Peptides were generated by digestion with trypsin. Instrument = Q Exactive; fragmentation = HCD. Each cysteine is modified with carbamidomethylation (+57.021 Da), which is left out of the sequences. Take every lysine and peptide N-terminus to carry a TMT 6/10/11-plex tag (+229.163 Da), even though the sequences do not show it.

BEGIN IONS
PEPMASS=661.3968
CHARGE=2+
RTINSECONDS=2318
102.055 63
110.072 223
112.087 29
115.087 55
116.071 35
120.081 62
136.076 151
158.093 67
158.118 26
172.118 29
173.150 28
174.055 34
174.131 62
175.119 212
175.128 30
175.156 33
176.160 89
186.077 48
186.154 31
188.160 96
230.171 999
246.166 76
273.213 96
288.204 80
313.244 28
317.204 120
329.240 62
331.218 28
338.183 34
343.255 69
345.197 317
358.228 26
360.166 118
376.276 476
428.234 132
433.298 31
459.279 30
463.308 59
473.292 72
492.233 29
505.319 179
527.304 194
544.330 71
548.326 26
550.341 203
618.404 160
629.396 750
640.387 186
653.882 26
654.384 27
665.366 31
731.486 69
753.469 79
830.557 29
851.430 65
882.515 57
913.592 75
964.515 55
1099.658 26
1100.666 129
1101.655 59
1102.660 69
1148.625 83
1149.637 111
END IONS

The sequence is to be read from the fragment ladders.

The 2+ precursor at m/z 661.3968 corresponds to a neutral mass of 1320.779 Da.

y ladder, read from the C-terminal end, beginning with water plus a proton (19.018):
y1 376.276: +357.258 = K(+229.16)
y2 505.319: +129.043 = E
y3 618.404: +113.085 = L/I
y4 731.486: +113.082 = L/I
y5 830.557: +99.071 = V
From: last y ion; to: whole peptide (MH+); difference: 491.23 = possibly D + M(+15.99), or M + M, after taking off the terminal +229.16 (order not shown)

b ions, from the N-terminus, starting at a proton (1.007):
b1 345.197: +344.190 = D with the terminal +229.16
b2 492.233: +147.036 = M(+15.99)

Peptide: DM(+15.99)VILEK | calculated mass: 1320.773 Da. Telling L from I takes more than these masses.

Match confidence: confident
Matched peaks:
230.17 whole tag
629.40 precursor-CH4SO²⁺
376.28 y1
345.20 b1
527.30 b3-CH4SO
640.39 b4-CH4SO
505.32 y2
618.40 y3
428.23 b2-CH4SO
317.20 a1
753.47 b5-CH4SO
913.59 y6-CH4SO
731.49 y4
102.06 immonium E
882.52 b6-CH4SO
830.56 y5
492.23 b2